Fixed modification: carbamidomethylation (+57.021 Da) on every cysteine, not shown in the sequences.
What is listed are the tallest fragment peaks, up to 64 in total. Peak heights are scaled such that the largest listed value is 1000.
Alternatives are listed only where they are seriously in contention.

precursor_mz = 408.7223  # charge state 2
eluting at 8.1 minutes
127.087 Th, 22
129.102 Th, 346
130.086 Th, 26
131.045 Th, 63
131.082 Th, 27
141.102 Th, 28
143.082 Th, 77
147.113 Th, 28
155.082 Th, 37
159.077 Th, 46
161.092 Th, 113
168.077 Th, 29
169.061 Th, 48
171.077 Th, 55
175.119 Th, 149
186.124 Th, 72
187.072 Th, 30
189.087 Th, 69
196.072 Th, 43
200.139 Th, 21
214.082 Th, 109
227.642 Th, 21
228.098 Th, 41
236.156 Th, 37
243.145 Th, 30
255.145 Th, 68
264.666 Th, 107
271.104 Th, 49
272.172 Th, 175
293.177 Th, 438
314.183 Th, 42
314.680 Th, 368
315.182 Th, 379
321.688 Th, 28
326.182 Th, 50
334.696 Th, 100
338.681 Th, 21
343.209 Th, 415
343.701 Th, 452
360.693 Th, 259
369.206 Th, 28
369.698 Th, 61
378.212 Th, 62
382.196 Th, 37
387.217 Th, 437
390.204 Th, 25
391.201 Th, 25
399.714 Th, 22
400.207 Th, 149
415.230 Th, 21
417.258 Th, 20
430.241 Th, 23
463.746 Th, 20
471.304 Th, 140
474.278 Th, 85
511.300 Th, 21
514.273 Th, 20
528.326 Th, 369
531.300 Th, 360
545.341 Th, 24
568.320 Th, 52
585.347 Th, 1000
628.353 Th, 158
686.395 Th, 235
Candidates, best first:
  (carb)-STGGKAPR, firm, 99%
PTMs: carbamylation on the N-terminus
Theoretical neutral mass: 815.4250 Da
Error: +6.2 ppm
Order not shown by the fragments: none
Peak assignments: 175.119 (y1), 272.172 (y2), 343.209 (y3), 471.304 (y4), 236.156 (y4++), 528.326 (y5), 264.666 (y5++), 585.347 (y6), 293.177 (y6++), 686.395 (y7), 343.701 (y7++), 131.045 (b1), 255.145 (y2-NH3), 326.182 (y3-NH3), 227.642 (y4-NH3++), 511.300 (y5-NH3), 568.320 (y6-NH3), 334.696 (y7-H2O++), 214.082 (b2-H2O), 271.104 (b3-H2O), 399.714 (p-H2O++), 400.207 (p-NH3++), 131.082 (int(TG-CO)), 159.077 (int(TG)), 186.124 (int(GK)), 200.139 (int(KA)), 243.145 (int(GGK)), 314.183 (int(GGKA))

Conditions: The sample was prepared from Homo sapiens. Recorded for this sample: clinical group: histologically normal; time: adult; material: natural killer cells; extract: basic reversed-phase peptide fractionation; method: basic reversed-phase fractionation, LTQ Orbitrap Elite; fraction: 05. Peptides were produced with trypsin as the protease. Note that fragmentation was by HCD.